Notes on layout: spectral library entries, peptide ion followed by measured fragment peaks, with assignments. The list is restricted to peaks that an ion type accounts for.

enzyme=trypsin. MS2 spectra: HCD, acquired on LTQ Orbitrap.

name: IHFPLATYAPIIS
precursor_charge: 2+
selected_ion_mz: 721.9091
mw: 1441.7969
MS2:
1224.666 24.4 (b11) / 1111.610 7.3 (b10) /
1014.541 83.4 (b9) / 986.548 7.9 (a9) /
944.521 21.7 (b8 isotope) / 943.512 20.5 (b8) /
925.494 18.9 (b8-H2O) / 780.442 19.1 (b7) /
764.422 5.3 (y7) / 762.433 16.0 (b7-H2O) /
679.392 9.9 (b6) / 617.327 9.8 (int PLATYA) /
556.304 9.2 (b10++) / 547.294 5.2 (b10-H2O++) /
507.775 12.4 (b9++) / 498.772 9.4 (b9-H2O++) /
472.257 11.6 (b8++) / 463.248 22.8 (b8-H2O++) /
429.271 25.2 (y4) / 398.217 32.9 (b3) /
381.719 9.5 (b7-H2O++) / 324.230 8.1 (int PII) /
282.182 10.9 (int PLA) / 251.151 17.6 (b2) /
227.176 9.0 (int II) / 219.133 34.0 (y2) /
211.145 60.6 (int PL) / 201.124 32.9 (y2-H2O) /
199.180 17.2 (int II-CO) / 183.149 56.8 (int PL-CO) /
173.092 9.4 (int AT) / 136.076 100.0 (immonium Y) /
120.081 60.2 (immonium F)
Confidence: 99%

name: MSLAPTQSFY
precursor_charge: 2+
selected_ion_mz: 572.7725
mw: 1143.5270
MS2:
813.382 1.5 (y7) / 798.372 4.0 (b8-H2O) /
742.336 5.4 (y6) / 729.364 1.7 (b7) /
724.330 1.8 (y6-H2O) / 711.351 1.8 (b7-H2O) /
601.297 2.4 (b6) / 583.290 2.7 (b6-H2O) /
561.266 2.1 (int PTQSF) / 544.248 2.0 (y4) /
526.236 2.1 (y4-H2O) / 414.198 10.0 (int PTQS) /
403.201 10.4 (b4) / 398.204 2.7 (int APTQ) /
375.205 2.5 (a4) / 332.164 13.5 (b3) /
329.150 10.7 (y2) / 327.166 14.4 (int PTQ) /
314.153 22.8 (b3-H2O) / 309.156 11.7 (int PTQ-H2O) /
272.161 4.8 (int SLA) / 270.144 1.7 (int APT) /
235.108 7.2 (int SF) / 230.114 2.5 (int TQ) /
219.080 12.0 (b2) / 216.098 3.1 (int QS) /
207.113 17.9 (int SF-CO) / 201.124 5.3 (int SL) /
201.069 5.5 (b2-H2O) / 199.108 5.0 (int PT) /
198.088 5.1 (int QS-H2O) / 191.085 5.9 (a2) /
185.129 1.8 (int LA) / 182.081 38.0 (y1) /
181.097 3.4 (int PT-H2O) / 173.128 2.1 (int SL-CO) /
171.113 2.9 (int PT-CO) / 169.097 2.2 (int AP) /
157.134 3.2 (int LA-CO) / 141.103 2.0 (int AP-CO) /
136.076 34.8 (immonium Y) / 120.081 100.0 (immonium F)
Confidence: 99%

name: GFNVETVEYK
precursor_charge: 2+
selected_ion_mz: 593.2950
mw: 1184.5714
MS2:
981.491 26.8 (y8) / 964.463 10.0 (y8-NH3) /
867.455 19.1 (y7) / 768.374 36.2 (y6) /
639.340 16.8 (y5) / 439.221 13.8 (y3) /
421.211 7.0 (y3-H2O) / 319.142 18.7 (b3) /
310.177 26.2 (y2) / 205.097 36.8 (b2) /
177.102 84.2 (a2) / 147.113 37.5 (y1) /
136.076 43.8 (immonium Y) / 130.087 17.0 (y1-NH3) /
129.102 47.0 (y1-H2O) / 120.081 100.0 (immonium F)
Confidence: 99%

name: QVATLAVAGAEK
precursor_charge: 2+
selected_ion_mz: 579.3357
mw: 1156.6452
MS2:
930.529 57.9 (y10) / 859.491 28.6 (y9) /
758.440 24.7 (y8) / 645.357 62.5 (y7) /
574.321 29.8 (y6) / 570.324 44.0 (prec-H2O++) /
475.250 45.9 (y5) / 383.193 20.7 (b4-NH3) /
329.183 16.7 (y3-H2O) / 299.174 16.9 (b3) /
286.178 11.8 (int ATL) / 282.144 10.7 (b3-NH3) /
281.161 10.0 (b3-H2O) / 268.167 13.1 (int ATL-H2O) /
258.145 24.5 (y2-H2O) / 258.110 18.0 (int GAE) /
242.151 19.5 (int AVA) / 228.135 33.4 (b2) /
211.108 18.5 (b2-NH3) / 210.124 24.7 (b2-H2O) /
200.140 80.3 (a2) / 147.113 59.9 (y1) /
130.086 23.8 (y1-NH3) / 129.103 100.0 (y1-H2O)
Confidence: 99%